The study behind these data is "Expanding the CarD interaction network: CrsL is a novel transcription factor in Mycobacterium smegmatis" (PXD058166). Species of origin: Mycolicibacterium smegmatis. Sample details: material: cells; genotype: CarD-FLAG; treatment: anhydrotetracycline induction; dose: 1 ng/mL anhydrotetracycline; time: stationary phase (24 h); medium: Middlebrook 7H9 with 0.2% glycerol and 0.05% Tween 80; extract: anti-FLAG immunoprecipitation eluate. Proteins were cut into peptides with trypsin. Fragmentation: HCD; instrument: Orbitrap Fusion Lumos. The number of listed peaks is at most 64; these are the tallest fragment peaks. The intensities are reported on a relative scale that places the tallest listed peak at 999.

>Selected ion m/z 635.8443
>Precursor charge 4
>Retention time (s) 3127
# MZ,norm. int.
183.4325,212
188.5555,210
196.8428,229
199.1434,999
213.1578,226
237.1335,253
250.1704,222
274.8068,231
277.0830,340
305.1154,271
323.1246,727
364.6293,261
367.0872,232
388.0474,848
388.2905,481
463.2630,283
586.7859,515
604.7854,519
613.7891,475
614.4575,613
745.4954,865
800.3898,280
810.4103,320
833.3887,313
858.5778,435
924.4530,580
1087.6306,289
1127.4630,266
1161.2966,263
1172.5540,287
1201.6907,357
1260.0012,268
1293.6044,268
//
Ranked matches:
1) (+26.02)-SIVHPSYNSNTLNNDIMLIKLK 0.30
Precursor neutral mass: 2539.348 Da
Fragment assignments:
199.1434 a2+
213.1578 int(IV)
237.1335 int(VH)
388.2905 y3+
463.2630 b4+
604.7854 b11-H2O++
613.7891 b11++
614.4575 y5+
745.4954 y6+
810.4103 b7+
858.5778 y7+
924.4530 b8+
1201.6907 y10+